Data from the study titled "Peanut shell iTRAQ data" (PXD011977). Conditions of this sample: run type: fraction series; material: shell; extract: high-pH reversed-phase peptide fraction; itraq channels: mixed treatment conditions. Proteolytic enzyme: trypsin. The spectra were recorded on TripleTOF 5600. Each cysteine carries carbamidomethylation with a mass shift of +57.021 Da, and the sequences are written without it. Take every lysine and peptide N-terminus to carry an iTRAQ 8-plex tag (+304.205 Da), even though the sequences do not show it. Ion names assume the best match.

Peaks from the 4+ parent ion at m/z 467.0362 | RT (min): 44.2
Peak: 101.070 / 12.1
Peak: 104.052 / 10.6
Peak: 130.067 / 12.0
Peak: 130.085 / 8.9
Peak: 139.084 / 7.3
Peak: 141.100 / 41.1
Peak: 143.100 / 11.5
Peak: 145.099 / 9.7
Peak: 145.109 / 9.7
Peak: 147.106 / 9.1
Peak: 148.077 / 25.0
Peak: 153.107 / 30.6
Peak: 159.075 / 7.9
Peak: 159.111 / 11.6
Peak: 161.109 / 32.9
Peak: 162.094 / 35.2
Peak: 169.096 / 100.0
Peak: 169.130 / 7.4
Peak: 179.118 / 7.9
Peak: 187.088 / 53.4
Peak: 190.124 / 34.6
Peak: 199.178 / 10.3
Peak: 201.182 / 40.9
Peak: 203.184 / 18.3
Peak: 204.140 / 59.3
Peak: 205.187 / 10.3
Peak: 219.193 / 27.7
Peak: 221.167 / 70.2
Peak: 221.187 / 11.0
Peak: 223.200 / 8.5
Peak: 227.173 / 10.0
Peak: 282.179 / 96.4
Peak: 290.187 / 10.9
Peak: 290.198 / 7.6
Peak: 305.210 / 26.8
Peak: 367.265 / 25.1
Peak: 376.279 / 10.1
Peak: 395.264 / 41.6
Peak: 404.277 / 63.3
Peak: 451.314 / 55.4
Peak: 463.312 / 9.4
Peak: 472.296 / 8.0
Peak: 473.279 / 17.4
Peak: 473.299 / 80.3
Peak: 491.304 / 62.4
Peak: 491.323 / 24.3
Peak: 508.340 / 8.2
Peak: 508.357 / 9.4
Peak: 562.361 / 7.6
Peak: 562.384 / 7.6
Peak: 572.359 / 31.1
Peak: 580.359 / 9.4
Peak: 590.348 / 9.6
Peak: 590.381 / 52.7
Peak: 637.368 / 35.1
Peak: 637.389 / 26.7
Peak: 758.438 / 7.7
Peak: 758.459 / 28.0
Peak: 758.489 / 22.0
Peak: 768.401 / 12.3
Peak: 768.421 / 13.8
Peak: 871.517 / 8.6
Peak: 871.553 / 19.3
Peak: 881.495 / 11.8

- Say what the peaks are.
  - y1, 451.314
- y2, 580.359
- y3, 637.389
- y4, 768.421
- y5, 881.495
- b1, 404.277
- b2, 491.304
- b3, 590.381
- b5, 758.459
- b6, 871.553
- y2-H2O, 562.361
- b2-H2O, 473.299
- b3-H2O, 572.359
- a1, 376.279
- a2, 463.312
- a3, 562.384
- int PAL, 282.179
- int PALL, 395.264
- int PALLI, 508.340
- imm M, 104.052
- cleaved tag, 305.210

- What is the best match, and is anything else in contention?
  - VSVPALLIMGEK: confident, 99%

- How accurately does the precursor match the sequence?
  From the calculated m/z, 467.0402, an error of -8.6 ppm follows.

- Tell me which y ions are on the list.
  y1, y2, y3, y4 and y5.